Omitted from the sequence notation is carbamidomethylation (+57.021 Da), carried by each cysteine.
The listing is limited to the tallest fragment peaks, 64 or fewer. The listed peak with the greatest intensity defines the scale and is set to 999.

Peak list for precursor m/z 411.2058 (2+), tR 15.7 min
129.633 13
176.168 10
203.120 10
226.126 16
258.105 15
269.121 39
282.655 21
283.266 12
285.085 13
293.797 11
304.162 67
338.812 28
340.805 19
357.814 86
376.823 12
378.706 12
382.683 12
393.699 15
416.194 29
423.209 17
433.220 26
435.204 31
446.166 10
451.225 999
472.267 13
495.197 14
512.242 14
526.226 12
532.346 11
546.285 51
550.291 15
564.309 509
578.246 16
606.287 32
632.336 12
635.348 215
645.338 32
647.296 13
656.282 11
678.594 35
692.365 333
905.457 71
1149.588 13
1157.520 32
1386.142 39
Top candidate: EGALFER
Confidence in the match: 0.99
Also possible: none
Modifications: none
Chemical formula: C36H56N10O12
Monoisotopic mass: 820.4079 Da
Matched intensity: 73%
Cleavages seen: 6 of 6
From protein: Protein BIG1 (PDIGIT_LOCUS15195, A0A9W4UUB9)
Protein positions: 243-249
Order taken from the database: none
Peak identities:
  304.162 y2+
  451.225 y3+
  564.309 y4+
  282.655 y4++
  635.348 y5+
  692.365 y6+
  258.105 b3+
  647.296 b6+
  433.220 y3-H2O+

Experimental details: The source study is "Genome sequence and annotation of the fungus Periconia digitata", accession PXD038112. Material from Periconia digitata was analysed. Sample conditions: strain: Y3 (CNCM I-4278); material: mycelium. Digestion was done with trypsin. For these measurements the instrument was timsTOF Pro.